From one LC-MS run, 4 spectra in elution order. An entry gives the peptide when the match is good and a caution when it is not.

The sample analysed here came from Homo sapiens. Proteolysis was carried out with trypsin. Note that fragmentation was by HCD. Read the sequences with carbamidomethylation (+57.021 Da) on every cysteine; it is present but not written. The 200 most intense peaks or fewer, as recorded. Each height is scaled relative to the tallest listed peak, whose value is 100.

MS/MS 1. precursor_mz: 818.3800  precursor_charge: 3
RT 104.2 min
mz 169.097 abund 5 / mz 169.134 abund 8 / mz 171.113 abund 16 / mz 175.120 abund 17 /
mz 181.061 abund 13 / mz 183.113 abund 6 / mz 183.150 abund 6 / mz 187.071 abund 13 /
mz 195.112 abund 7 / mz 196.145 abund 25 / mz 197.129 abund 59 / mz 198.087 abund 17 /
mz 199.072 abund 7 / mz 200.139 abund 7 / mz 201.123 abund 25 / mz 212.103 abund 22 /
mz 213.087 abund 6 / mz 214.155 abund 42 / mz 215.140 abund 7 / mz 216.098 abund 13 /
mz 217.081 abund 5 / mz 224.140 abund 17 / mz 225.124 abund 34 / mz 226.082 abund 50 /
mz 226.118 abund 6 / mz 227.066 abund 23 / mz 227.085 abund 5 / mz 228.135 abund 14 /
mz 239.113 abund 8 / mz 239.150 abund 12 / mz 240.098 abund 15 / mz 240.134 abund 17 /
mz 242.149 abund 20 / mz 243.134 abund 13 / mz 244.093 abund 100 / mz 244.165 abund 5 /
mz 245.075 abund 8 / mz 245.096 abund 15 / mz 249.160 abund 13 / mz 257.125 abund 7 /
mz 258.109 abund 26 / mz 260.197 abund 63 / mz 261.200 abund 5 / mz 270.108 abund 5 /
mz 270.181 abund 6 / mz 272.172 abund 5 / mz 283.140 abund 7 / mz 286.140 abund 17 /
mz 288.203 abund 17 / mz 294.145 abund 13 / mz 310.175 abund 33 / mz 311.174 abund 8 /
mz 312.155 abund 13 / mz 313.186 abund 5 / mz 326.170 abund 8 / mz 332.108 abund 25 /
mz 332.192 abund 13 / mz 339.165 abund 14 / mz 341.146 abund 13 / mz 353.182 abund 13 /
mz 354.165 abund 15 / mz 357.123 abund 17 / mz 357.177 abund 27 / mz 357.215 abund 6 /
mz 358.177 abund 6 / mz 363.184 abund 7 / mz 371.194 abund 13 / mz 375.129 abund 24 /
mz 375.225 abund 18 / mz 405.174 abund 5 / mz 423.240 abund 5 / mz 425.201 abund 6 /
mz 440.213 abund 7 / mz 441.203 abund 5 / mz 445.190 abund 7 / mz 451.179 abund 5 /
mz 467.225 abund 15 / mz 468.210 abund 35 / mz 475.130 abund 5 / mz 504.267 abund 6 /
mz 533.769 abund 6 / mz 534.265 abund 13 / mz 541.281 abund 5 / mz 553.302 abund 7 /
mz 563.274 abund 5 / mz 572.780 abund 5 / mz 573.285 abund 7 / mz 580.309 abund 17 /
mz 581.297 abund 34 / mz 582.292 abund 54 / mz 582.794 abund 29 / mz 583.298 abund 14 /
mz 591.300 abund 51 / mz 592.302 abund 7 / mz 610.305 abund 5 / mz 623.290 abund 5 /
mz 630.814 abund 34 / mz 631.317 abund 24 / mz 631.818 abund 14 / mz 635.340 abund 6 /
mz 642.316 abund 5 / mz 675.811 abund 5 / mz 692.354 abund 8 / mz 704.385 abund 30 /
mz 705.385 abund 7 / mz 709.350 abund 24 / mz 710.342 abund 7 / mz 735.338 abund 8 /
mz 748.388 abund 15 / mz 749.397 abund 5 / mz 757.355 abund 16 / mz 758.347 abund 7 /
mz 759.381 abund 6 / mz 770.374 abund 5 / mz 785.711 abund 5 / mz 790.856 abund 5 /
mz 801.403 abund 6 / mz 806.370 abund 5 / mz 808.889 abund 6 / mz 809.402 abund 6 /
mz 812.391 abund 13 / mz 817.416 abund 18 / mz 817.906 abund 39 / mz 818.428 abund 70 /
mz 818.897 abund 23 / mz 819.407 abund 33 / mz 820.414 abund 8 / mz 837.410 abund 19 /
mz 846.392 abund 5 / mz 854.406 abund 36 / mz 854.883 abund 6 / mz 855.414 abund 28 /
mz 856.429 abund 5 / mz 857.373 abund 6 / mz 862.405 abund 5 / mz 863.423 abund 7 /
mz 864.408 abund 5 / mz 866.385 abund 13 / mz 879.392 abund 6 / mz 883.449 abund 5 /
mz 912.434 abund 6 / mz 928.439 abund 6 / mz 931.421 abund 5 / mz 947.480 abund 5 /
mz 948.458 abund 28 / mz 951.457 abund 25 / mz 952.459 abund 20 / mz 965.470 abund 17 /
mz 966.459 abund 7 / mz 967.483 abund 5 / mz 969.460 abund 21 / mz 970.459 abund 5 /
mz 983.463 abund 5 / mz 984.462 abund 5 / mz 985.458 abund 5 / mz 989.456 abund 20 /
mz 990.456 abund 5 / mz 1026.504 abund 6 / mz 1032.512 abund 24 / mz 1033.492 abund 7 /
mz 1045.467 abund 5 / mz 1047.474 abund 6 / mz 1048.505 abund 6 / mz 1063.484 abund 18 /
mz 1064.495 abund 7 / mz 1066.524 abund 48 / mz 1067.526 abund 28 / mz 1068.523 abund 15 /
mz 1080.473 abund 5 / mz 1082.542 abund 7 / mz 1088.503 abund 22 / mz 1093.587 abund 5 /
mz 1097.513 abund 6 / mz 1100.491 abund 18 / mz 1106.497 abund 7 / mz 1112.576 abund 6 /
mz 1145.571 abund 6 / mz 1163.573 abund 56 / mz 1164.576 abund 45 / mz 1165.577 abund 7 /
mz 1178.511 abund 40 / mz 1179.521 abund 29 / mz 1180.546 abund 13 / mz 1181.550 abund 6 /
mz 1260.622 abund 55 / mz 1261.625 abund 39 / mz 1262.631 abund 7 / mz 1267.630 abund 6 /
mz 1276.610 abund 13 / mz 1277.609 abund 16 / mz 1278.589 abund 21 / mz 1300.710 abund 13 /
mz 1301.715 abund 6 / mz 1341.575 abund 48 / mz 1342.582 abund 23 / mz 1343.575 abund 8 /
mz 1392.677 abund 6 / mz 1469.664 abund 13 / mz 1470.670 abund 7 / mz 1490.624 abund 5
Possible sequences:
* QLENLEQQKYDDEDISEDIK picked at isotope +1 (65%)
* QLENLEQQ(deam)KYDDEDISEDIK (15%)
* QLENLEQ(deam)QKYDDEDISEDIK (5%)
Organism: Homo sapiens
Peaks accounted for, assuming the first: {"260.197": "y2", "591.300": "y5", "1341.575": "y11", "214.155": "a2", "1178.511": "y10", "468.210": "b4-NH3", "581.297": "b5-NH3", "225.124": "b2-NH3", "704.385": "y6", "1179.521": "y10+i", "948.458": "y8", "357.177": "int(LEN)", "332.108": "int(SED)", "709.350": "b6-H2O", "1342.582": "y11+i", "242.149": "b2", "837.410": "b7-H2O", "375.225": "y3", "1063.484": "y9", "580.309": "b5-H2O", "965.470": "b8-H2O", "224.140": "b2-H2O", "467.225": "b4-H2O", "354.165": "b3-NH3", "339.165": "int(LEN-H2O)", "1469.664": "y12", "353.182": "b3-H2O", "371.194": "b3", "735.338": "y12(2+)", "1343.575": "y11+2i", "1064.495": "y9+i", "1470.670": "y12+i", "966.459": "b8-NH3", "592.302": "y5+i", "573.285": "y5-H2O", "705.385": "y6+i", "710.342": "b6-NH3", "854.883": "y14-NH3(2+)", "358.177": "int(LEN)+i", "504.267": "y4", "801.403": "y7-H2O", "357.215": "y3-H2O", "261.200": "y2+i", "931.421": "b15(2+)", "475.130": "int(DDED)", "790.856": "y13-NH3(2+)", "1045.467": "y9-H2O"}

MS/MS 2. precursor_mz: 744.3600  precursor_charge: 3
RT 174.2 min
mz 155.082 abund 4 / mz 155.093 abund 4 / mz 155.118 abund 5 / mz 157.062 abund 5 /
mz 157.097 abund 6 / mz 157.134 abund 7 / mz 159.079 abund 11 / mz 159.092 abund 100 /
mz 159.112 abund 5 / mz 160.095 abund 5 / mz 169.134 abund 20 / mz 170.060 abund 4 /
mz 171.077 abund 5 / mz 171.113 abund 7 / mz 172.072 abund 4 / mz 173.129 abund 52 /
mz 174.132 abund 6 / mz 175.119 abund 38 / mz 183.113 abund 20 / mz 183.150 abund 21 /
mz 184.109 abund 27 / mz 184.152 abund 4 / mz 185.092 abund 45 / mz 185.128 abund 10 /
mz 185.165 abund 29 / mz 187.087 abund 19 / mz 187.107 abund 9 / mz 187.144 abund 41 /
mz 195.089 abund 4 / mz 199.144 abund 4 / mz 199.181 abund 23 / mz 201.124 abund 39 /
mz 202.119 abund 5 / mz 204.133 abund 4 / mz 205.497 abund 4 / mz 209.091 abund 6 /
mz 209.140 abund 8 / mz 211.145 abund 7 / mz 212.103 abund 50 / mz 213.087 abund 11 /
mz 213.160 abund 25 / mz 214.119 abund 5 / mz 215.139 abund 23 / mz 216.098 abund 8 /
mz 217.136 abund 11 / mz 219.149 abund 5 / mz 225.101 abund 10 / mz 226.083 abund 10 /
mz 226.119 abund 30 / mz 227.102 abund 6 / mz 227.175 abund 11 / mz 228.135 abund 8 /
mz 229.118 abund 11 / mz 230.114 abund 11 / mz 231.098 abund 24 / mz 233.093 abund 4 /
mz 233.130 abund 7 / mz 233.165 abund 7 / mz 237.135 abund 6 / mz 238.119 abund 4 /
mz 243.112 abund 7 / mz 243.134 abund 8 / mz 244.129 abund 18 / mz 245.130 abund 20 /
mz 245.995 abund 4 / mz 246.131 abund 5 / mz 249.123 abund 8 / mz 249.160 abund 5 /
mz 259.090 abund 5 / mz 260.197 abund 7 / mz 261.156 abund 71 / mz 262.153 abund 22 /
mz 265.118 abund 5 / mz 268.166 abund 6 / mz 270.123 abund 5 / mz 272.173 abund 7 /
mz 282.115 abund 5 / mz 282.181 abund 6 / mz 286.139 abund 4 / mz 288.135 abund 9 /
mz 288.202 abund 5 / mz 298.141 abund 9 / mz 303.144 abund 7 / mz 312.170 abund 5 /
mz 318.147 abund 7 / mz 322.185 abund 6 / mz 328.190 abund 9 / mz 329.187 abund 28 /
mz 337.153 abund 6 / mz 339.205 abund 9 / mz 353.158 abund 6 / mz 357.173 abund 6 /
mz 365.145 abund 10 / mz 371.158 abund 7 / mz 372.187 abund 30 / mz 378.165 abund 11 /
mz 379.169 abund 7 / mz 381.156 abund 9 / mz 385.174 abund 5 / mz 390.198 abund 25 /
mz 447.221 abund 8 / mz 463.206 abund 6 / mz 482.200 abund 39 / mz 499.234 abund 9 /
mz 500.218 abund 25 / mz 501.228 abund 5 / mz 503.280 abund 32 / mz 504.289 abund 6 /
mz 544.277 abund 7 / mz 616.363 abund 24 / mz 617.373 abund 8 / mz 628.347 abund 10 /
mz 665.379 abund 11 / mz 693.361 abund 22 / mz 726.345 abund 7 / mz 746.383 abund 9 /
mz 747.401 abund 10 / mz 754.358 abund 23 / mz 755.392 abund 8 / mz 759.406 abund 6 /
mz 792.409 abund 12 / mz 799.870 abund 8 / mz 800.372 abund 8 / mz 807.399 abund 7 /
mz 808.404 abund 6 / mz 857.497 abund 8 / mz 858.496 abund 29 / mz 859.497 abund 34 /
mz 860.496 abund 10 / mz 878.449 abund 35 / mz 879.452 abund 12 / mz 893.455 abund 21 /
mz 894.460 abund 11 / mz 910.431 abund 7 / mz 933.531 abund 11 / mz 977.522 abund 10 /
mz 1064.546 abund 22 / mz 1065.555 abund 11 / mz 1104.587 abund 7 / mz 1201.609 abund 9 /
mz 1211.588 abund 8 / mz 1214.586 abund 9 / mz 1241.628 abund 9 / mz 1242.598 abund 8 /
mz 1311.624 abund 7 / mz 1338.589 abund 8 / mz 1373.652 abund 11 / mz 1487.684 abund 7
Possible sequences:
* QTWTVQNN(deam)GHSVMMLLENK (95%)
PTMs: deamidation on N8 | Calculated mass: 2230.0511 Da | Organism: Homo sapiens | Order taken from the database: Q1-T2, W3-Q6, N8-G9, N18-K19
Peaks accounted for: {"159.092": "immonium W", "261.156": "y2", "212.103": "b2-H2O", "878.449": "y7", "503.280": "y4", "372.187": "y3-H2O", "390.198": "y3", "500.218": "b4-NH3", "616.363": "y5", "1064.546": "y9", "187.087": "y3-NH3(2+)", "244.129": "y2-NH3", "879.452": "y7+i", "230.114": "b2", "1373.652": "y12", "213.087": "b2-NH3", "1065.555": "y9+i", "747.401": "y6", "977.522": "y8", "1201.609": "y10", "499.234": "b4-H2O", "243.134": "y4-H2O(2+)", "799.870": "y14-NH3(2+)", "800.372": "y14-NH3(2+)+i", "318.147": "int(SVM)", "1487.684": "y13", "726.345": "b6-H2O", "504.289": "y4+i", "202.119": "a2", "160.095": "immonium W+i"}

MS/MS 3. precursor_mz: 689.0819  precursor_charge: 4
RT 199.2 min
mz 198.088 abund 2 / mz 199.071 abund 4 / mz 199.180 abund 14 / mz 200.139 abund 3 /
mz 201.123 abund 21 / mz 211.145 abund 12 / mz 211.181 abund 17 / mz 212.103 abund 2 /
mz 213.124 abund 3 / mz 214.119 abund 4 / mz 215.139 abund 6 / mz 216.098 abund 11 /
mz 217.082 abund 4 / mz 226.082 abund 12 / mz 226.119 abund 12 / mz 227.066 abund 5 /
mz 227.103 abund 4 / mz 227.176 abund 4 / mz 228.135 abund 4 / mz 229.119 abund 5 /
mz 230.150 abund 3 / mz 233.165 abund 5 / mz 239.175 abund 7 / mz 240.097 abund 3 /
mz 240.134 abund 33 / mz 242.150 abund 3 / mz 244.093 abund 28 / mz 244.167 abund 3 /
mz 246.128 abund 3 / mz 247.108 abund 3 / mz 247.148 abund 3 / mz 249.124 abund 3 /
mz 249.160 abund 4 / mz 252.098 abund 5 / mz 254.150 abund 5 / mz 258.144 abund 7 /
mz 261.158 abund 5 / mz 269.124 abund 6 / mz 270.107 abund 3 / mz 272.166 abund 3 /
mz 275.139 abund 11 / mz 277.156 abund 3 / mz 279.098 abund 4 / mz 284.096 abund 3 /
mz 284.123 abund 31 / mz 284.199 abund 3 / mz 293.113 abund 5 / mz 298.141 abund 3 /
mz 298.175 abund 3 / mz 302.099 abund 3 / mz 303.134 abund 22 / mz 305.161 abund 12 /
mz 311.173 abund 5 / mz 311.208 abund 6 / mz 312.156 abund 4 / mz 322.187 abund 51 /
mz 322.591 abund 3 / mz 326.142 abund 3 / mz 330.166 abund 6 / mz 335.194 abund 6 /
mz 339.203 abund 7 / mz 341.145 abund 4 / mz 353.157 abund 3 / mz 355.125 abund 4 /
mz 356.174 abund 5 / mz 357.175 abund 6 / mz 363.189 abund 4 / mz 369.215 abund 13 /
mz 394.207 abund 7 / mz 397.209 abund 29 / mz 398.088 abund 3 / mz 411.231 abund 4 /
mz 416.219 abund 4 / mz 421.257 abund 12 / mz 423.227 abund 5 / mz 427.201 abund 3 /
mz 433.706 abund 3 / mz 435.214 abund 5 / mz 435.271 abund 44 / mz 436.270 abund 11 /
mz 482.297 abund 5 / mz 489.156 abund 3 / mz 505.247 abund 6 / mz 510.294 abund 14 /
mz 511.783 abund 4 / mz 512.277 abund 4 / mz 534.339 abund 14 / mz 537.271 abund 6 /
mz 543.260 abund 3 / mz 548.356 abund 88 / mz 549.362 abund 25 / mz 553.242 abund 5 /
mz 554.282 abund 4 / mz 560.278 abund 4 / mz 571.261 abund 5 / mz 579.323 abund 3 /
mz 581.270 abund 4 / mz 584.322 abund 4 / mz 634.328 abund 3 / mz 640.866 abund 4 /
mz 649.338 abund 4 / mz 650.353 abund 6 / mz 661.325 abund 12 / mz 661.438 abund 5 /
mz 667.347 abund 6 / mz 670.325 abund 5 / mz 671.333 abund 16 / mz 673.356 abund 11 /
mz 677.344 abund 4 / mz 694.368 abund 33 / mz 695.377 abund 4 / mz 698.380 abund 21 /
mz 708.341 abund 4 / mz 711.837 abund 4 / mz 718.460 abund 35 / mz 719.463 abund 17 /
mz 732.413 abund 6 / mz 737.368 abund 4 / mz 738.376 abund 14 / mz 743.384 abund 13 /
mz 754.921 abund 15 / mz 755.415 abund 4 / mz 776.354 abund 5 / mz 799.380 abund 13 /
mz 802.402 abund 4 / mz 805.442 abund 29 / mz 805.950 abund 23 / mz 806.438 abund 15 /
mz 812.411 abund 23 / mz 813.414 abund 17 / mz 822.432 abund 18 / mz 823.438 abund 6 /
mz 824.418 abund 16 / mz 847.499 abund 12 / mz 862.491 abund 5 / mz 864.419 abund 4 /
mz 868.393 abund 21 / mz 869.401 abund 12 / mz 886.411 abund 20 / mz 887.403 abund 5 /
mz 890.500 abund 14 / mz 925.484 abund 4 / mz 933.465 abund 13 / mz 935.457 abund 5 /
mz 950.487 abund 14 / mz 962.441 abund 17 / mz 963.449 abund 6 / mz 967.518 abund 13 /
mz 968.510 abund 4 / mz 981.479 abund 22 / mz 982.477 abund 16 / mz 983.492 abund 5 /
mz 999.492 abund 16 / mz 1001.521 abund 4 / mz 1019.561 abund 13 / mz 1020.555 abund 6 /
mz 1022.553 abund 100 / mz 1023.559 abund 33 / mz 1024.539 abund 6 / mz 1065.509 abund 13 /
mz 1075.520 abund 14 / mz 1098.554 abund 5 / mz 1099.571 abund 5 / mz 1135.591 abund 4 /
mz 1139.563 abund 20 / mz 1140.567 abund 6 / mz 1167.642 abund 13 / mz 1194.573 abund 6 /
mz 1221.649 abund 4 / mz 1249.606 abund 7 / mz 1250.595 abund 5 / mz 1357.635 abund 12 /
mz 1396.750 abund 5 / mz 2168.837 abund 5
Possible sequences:
* FAHTNVESLVNEYDDN(deam)GEGIILFR (99%)
PTMs: deamidation on N16 | Calculated mass: 2752.2980 Da | Organism: Homo sapiens | Order taken from the database: F1-H3, T4-N5, N11-E12, N16-G17, F23-R24
Peaks accounted for: {"548.356": "y4", "322.187": "y2", "435.271": "y3", "718.460": "y6", "244.093": "int(GEG)", "549.362": "y4+i", "981.479": "b9-H2O", "868.393": "b8-H2O", "886.411": "b8", "719.463": "y6+i", "999.492": "b9", "671.333": "b12(2+)", "982.477": "b9-H2O+i", "799.380": "b7", "1019.561": "y9", "869.401": "b8-H2O+i", "226.082": "int(GEG-H2O)", "847.499": "y7", "305.161": "y2-NH3", "436.270": "y3+i", "1249.606": "y11", "357.175": "int(GEGI)", "1194.573": "b11-H2O", "330.166": "int(ESL)", "1020.555": "y9+i", "670.325": "b6", "571.261": "b5", "1098.554": "b10", "553.242": "b5-H2O", "661.438": "y5", "356.174": "b3", "1001.521": "y9-H2O", "312.156": "int(ESL-H2O)", "284.199": "int(GII)", "302.099": "int(N(deam)GE)", "353.157": "int(HTN)"}

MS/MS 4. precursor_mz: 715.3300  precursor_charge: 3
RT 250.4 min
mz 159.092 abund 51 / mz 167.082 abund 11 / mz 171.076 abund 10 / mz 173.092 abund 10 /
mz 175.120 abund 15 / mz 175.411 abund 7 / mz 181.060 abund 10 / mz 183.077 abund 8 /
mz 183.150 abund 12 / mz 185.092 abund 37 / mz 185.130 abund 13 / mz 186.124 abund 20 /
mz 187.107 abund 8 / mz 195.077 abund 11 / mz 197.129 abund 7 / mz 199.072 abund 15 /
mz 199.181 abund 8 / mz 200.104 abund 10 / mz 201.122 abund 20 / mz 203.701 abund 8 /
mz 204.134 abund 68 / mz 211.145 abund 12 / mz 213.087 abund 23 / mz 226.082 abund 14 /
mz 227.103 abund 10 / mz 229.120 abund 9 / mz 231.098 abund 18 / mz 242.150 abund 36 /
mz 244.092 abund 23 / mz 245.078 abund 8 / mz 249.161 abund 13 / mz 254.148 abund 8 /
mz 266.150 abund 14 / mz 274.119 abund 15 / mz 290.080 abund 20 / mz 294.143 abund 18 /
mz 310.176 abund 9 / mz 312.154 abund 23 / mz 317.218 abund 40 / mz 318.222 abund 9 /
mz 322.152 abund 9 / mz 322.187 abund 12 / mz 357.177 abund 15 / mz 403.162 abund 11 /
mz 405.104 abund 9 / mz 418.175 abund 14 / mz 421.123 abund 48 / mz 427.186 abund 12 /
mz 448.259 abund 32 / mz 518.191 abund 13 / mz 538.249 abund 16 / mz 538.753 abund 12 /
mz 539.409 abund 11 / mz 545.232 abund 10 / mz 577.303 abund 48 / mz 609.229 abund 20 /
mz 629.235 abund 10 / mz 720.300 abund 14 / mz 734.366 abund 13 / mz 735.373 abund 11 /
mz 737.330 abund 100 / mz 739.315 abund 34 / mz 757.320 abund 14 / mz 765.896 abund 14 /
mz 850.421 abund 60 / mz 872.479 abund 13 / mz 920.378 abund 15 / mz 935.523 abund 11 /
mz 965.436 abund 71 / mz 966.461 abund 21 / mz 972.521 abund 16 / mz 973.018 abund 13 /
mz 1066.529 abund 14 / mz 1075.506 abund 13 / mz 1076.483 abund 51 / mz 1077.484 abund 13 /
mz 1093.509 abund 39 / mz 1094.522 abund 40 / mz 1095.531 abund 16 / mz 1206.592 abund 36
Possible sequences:
* ETVN(deam)GSWYIQDLCEMLGK (99%)
PTMs: deamidation on N4 | Calculated mass: 2142.9602 Da | Organism: Homo sapiens | Order taken from the database: E1-T2, V3-Y8, G17-K18
Peaks accounted for: {"737.330": "y6", "965.436": "y8", "204.134": "y2", "850.421": "y7", "159.092": "immonium W", "1076.483": "y9-NH3", "421.123": "int(CEM)", "577.303": "y5", "317.218": "y3", "1094.522": "y9+i", "1093.509": "y9", "1206.592": "y10", "242.150": "int(IQ)", "448.259": "y4", "213.087": "b2-H2O", "244.092": "int(QD)", "312.154": "b3-H2O", "290.080": "int(CE)", "201.122": "int(TV)", "186.124": "y2-H2O", "231.098": "b2", "538.249": "y9-H2O(2+)", "1095.531": "y9+2i", "357.177": "int(IQD)", "920.378": "b8-H2O", "274.119": "int(SW)", "757.320": "b7-H2O", "720.300": "y6-NH3", "1077.484": "y9-NH3+i", "1075.506": "y9-H2O", "518.191": "int(DLCE)", "538.753": "y9-H2O(2+)+i", "427.186": "b4-H2O", "403.162": "int(LCE)", "229.120": "int(DL)", "318.222": "y3+i", "187.107": "y2-NH3"}